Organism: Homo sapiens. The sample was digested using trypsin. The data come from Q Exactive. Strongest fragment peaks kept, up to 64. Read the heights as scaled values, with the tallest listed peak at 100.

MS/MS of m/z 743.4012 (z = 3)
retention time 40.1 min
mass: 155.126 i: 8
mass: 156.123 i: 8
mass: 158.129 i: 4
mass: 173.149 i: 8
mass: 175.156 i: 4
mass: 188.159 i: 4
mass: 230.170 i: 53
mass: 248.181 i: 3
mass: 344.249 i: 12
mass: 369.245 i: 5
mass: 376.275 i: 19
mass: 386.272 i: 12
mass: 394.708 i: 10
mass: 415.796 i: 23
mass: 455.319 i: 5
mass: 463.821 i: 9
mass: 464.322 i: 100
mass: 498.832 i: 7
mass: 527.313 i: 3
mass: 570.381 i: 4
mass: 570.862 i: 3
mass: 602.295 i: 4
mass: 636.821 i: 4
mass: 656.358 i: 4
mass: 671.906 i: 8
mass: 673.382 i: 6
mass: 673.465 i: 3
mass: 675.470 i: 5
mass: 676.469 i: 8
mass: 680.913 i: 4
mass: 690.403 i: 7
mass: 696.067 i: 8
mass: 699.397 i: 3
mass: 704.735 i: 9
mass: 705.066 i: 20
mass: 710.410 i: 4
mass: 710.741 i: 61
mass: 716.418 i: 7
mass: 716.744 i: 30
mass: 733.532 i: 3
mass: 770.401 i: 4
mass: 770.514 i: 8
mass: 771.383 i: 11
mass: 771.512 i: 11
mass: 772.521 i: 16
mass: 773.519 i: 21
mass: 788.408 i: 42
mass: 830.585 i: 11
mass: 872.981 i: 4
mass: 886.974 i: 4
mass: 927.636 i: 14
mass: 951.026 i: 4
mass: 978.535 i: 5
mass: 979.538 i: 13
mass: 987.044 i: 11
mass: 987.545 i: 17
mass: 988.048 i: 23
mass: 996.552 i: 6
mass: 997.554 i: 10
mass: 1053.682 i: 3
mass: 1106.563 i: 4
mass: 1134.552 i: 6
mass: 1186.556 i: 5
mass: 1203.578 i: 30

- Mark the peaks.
  230.17 (intact tag); 376.28 (y1); 386.27 (b1); 394.71 (b5++); 415.80 (y3++); 455.32 (internal PK[TMT6plex]); 464.32 (y4++); 498.83 (y5-H3PO4++); 527.31 (b3-NH3); 570.86 (y7-H3PO4++); 602.30 (b10-H3PO4++); 656.36 (b4-NH3); 671.91 (y9-H3PO4++); 673.38 (b4); 710.74 (prec-H3PO4+++); 733.53 (y2); 770.40 (b5-H2O); 771.38 (b5-NH3); 788.41 (b5); 830.59 (y3); 872.98 (y13-H3PO4++); 927.64 (y4); 1053.68 (y6-H3PO4); 1106.56 (a9); 1134.55 (b9); 1203.58 (b10-H3PO4)

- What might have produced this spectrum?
  [TMT6plex]-RASEDTTSGS[Phospho]PPK[TMT6plex]K[TMT6plex] - 99%